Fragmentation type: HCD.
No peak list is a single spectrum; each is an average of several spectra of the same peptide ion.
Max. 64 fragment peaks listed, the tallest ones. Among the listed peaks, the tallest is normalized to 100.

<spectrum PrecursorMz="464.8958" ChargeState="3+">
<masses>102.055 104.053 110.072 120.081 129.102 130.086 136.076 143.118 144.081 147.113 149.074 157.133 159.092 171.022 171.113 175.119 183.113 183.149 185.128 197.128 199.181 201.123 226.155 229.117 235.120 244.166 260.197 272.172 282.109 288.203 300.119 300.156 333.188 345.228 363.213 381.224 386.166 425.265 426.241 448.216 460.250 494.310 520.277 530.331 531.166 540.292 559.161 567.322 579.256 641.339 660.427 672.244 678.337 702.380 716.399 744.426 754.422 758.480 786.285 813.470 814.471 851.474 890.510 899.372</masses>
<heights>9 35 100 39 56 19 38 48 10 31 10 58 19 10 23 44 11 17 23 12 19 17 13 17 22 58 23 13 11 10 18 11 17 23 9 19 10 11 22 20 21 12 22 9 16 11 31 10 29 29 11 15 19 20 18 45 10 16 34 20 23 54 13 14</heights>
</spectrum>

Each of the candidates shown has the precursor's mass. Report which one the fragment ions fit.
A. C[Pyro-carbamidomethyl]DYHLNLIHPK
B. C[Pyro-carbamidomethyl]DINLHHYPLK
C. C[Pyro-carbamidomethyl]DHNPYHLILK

C[Pyro-carbamidomethyl]DYHLNLIHPK, candidate A.

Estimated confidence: near certain
Marked peaks: Imm-H (110.07), y1-H2O (129.10), y1-NH3 (130.09), Imm-Y (136.08), y1 (147.11), y2-H2O (226.16), y2 (244.17), y3-H2O (363.21), y3 (381.22), y4 (494.31), a4 (531.17), b4 (559.16), b5 (672.24), b6 (786.29), b7 (899.37)